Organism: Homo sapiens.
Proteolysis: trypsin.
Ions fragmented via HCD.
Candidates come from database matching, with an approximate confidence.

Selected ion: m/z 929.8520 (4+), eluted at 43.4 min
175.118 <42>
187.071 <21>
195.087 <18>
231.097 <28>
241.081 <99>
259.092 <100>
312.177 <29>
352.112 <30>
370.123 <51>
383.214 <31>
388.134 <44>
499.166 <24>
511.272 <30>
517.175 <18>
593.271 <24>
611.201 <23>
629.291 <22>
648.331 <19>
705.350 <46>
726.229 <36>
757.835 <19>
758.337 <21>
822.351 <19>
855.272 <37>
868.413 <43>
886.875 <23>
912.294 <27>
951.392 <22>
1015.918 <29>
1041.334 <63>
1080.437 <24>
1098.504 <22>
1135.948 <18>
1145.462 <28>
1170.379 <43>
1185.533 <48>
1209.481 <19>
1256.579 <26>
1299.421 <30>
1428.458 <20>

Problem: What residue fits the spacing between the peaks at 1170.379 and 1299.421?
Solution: The observed gap, 129.042, agrees with the residue mass of glutamate (E), 129.043.

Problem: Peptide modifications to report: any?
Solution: No modification to report.

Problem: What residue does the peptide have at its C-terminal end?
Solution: R = arginine.

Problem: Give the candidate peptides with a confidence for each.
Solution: GHDGEDDEGEEEEEEEEEEEEASTEYGHQAHR (very strong)

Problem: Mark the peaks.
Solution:
ion	m/z
int EE	259.09
int EE-H2O	241.08
b10	1041.33
int EEE-H2O	370.12
y10	1185.53
y6	705.35
int EEE	388.13
y7	868.41
b11	1170.38
y1	175.12
b8	855.27
b7	726.23
y3	383.21
b12	1299.42
y4	511.27
y2	312.18
y17++	1015.92
int TE	231.10
b9	912.29
y11	1256.58
y10++	593.27
y18++	1080.44
y15++	886.88
b6	611.20
y16++	951.39
y9	1098.50
y13++ isotope	758.34
int GE	187.07
b13	1428.46
y5	648.33
y13++	757.84
y14++	822.35
y20++	1209.48
b2	195.09
y19-H2O++	1135.95
int EEEE	517.18